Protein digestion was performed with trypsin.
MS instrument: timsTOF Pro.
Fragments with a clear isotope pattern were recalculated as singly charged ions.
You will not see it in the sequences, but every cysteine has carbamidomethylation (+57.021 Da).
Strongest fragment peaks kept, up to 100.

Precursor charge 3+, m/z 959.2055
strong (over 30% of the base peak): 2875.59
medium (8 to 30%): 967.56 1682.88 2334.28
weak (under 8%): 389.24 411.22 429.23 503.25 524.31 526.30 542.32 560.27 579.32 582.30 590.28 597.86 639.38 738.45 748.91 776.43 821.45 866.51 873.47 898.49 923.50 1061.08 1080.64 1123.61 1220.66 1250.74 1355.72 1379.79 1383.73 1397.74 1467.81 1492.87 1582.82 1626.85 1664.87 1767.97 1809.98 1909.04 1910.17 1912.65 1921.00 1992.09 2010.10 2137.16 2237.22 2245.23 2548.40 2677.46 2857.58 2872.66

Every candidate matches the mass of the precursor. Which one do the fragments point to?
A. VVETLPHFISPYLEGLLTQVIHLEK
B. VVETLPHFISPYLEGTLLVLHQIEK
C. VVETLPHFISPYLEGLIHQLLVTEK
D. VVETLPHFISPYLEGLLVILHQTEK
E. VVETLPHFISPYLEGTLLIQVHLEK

A
Match counts for b and y ions: 25 for A, 20 for B, 21 for C, 21 for D and 21 for E.

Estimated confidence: very strong
Ions assigned:
m/z 389.24: y(3)
m/z 411.22: b(4)-H2O
m/z 429.23: b(4)
m/z 503.25: internal PYLE
m/z 524.31: b(5)-H2O
m/z 526.30: y(4)
m/z 542.32: b(5)
m/z 560.27: internal PYLEG
m/z 582.30: internal PHFIS
m/z 738.45: y(6)
m/z 748.91: b(13)^2
m/z 776.43: b(7)
m/z 866.51: y(7)
m/z 898.49: b(16)^2
m/z 923.50: b(8)
m/z 967.56: y(8)
m/z 1080.64: y(9)
m/z 1123.61: b(10)
m/z 1220.66: b(11)
m/z 1250.74: y(11)
m/z 1379.79: y(12)
m/z 1383.73: b(12)
m/z 1492.87: y(13)
m/z 1664.87: b(15)-H2O
m/z 1682.88: b(15)
m/z 1909.04: b(17)
m/z 1992.09: b(18)-H2O
m/z 2010.10: b(18)
m/z 2237.22: b(20)
m/z 2334.28: y(20)
m/z 2548.40: y(22)
m/z 2677.46: y(23)
m/z 2875.59: p